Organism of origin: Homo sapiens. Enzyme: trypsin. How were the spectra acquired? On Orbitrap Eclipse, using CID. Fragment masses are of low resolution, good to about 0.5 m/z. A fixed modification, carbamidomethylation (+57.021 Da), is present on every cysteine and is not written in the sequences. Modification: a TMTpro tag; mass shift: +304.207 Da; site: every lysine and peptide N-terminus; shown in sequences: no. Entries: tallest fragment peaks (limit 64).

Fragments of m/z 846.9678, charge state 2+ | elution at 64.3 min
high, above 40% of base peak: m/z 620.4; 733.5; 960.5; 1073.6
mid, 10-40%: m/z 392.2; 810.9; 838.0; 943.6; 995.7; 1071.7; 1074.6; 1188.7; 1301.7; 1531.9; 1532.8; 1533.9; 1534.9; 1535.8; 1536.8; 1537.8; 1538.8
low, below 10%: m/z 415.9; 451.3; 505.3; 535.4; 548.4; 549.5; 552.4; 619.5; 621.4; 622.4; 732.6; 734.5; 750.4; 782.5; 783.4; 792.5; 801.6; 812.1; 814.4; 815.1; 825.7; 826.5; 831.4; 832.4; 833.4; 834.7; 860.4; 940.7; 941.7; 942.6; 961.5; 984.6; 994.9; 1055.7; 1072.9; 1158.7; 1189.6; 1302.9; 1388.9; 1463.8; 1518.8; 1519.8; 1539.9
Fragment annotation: [(535.4, "y4"), (622.4, "y5"), (750.4, "y6"), (960.5, "y8"), (1073.6, "y9"), (1188.7, "y10"), (1301.7, "y11"), (392.2, "b1"), (505.3, "b2"), (620.4, "b3"), (733.5, "b4"), (943.6, "b6"), (1071.7, "b7"), (1158.7, "b8"), (1518.8, "b11"), (942.6, "y8-H2O"), (1055.7, "y9-H2O"), (838.0, "p-H2O²⁺"), (621.4, "b3+i"), (734.5, "b4+i"), (961.5, "y8+i"), (1074.6, "y9+i"), (1189.6, "y10+i"), (1302.9, "y11+i"), (1519.8, "b11+i")]
Rank 1: SIDLPIQSSLCR
Estimated probability: 0.99
Mods: only the fixed ones
Chemical formula: C66[13C]7H126N18[15N]2O23S
Theoretical neutral mass: 1691.9201 Da
Bond coverage: 8 of 11
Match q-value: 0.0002
Taxon: Homo sapiens
Residues the ladder does not order: P5-I6, S9-C11